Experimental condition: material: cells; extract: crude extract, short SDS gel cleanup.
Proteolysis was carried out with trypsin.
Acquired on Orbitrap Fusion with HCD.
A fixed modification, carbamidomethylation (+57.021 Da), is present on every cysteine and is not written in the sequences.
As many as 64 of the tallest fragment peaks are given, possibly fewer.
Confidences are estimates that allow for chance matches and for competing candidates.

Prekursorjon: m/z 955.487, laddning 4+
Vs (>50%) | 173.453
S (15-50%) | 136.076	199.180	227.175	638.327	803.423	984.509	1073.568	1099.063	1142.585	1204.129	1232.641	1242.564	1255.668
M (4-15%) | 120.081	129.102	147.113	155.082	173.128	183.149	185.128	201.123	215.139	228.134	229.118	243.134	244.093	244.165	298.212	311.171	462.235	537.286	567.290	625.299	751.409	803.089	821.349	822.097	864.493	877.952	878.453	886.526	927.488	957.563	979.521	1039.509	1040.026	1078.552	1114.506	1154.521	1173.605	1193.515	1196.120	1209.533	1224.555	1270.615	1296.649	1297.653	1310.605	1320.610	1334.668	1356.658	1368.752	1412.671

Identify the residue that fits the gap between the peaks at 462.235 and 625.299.
For a gap of 163.064, the match is tyrosine (Y), with residue mass 163.063.

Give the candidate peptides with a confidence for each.
1) YGLGAYSSSLDQIGPITQNVEDAAILYDIIAGHEPK (prob. 99%)

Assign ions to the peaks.
y(1)-H2O (129.102) | imm Y (136.076) | y(1) (147.113) | internal GP (155.082) | internal SL-CO (173.128) | internal AI (185.128) | internal IL-CO (199.180) | internal SL (201.123) | internal IT (215.139) | internal IL (227.175) | internal GLG (228.134) | internal LD (229.118) | internal DQ (244.093) | y(2) (244.165) | internal AIL (298.212) | b(5) (462.235) | y(5) (567.290) | b(6) (625.299) | y(6) (638.327) | y(7) (751.409) | y(22)+++ (803.089) | y(22)+++ isotope (803.423) | y(23)+++ (822.097) | y(8) (864.493) | y(16)++ (877.952) | y(16)++ isotope (878.453) | y(17)++ (927.488) | y(9) (979.521) | y(18)++ (984.509) | y(19)-NH3++ (1040.026) | y(20)++ (1099.063) | b(11) (1114.506) | y(10) (1142.585) | y(22)++ (1204.129) | b(12)-H2O (1224.555) | y(23)++ (1232.641) | b(12) (1242.564) | y(11) (1255.668) | y(12) (1368.752) | b(14) (1412.671)

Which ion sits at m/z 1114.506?
The peak at m/z 1114.506 is assigned to b(11), which represents the first 11 residues (YGLGAYSSSLD), charge 1+.

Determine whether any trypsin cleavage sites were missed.
There are none.

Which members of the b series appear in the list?
b5, b6, b11, b12 and b14.